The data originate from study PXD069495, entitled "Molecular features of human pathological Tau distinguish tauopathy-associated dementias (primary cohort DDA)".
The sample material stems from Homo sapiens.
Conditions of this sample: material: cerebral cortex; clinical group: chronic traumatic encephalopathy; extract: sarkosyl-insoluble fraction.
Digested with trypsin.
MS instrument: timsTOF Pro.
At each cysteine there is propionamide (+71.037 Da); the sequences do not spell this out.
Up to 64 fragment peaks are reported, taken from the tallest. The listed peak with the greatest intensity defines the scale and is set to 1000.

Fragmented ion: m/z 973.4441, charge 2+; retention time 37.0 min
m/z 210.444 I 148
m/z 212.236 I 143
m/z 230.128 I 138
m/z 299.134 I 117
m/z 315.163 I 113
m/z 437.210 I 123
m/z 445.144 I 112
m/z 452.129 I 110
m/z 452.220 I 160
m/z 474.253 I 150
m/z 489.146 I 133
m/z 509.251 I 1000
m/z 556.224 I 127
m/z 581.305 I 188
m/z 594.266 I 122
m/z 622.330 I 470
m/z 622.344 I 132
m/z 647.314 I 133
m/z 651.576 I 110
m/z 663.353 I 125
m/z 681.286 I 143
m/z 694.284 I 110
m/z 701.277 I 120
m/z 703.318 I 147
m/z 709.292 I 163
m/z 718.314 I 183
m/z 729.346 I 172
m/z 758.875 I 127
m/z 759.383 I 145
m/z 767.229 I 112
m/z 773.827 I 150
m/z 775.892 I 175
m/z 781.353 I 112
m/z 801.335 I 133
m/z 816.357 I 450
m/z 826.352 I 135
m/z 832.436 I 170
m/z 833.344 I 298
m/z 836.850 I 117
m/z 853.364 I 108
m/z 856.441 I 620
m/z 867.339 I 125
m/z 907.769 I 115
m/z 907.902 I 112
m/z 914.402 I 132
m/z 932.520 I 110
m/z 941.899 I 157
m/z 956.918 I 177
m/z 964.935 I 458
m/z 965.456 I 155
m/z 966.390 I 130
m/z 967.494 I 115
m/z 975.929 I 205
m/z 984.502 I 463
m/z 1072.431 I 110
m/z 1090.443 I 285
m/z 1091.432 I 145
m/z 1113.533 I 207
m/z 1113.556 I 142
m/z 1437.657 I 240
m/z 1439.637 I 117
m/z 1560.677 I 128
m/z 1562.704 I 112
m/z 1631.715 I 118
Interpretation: NSIASCADEQPHIGNYR - 99%
PTMs: only the fixed ones; Formula: C80H124N26O29S; Monoisotopic mass: 1944.8748 Da; Precursor mass error: -0.6 ppm; Backbone bonds with an ion: 10 of 16; From protein: MAP/microtubule affinity-regulating kinase 3 (MARK3, P27448); Precursor neutral mass: 1944.874 Da; Residues whose order the peaks leave open: N1-I3, S5-A7, N15-R17
Fragment annotation:
b3	315.163
y3	452.220
y4	509.251
y5	622.330
b7	718.314
y6	759.383
y14++	816.357
b8	833.344
y7	856.441
y16-NH3++	907.902
prec-NH3++	964.935
y8	984.502
b10-H2O	1072.431
b10	1090.443
y9	1113.533
b13	1437.657
y13	1560.677
y14	1631.715